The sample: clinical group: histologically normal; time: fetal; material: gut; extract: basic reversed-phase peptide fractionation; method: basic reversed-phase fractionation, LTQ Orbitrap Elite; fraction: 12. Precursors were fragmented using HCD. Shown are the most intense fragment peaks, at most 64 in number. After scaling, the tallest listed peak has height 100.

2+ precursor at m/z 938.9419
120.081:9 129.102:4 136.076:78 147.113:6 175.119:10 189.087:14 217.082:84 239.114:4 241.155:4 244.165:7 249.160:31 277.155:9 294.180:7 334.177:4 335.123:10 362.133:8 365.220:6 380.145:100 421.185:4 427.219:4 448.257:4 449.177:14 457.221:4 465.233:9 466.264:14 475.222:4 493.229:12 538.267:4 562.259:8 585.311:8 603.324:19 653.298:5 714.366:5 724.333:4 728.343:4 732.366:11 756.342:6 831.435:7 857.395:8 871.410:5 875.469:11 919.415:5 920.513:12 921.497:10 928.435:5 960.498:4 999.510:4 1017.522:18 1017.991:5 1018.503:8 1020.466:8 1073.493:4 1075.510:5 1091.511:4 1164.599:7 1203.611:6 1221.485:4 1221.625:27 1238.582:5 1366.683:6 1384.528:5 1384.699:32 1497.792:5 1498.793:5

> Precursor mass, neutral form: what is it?
The calculation (m/z − 1.00728) × 2 returns 1875.869 Da.

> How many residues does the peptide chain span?
16 residues long.

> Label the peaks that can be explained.
380.145 b3
217.082 b2
136.076 immonium Y
603.324 y5
189.087 a2
466.264 y4
493.229 b4
732.366 y6
277.155 y2-17
120.081 immonium F
465.233 a4
362.133 b3-18
585.311 y5-18
294.180 y2
831.435 y7
365.220 y3
147.113 y1
457.221 int(HTAF)
475.222 b4-18
334.177 int(IYG)
448.257 y4-18
239.114 int(HT)
129.102 y1-18

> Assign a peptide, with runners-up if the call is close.
SEYIYGFGEVEHTAFK
Posterior probability: 99%

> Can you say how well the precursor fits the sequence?
Calculation gives m/z 938.9412, hence an error of +0.7 ppm.

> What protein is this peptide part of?
Sucrase-isomaltase, intestinal (SI, P14410), residues 1108 to 1123.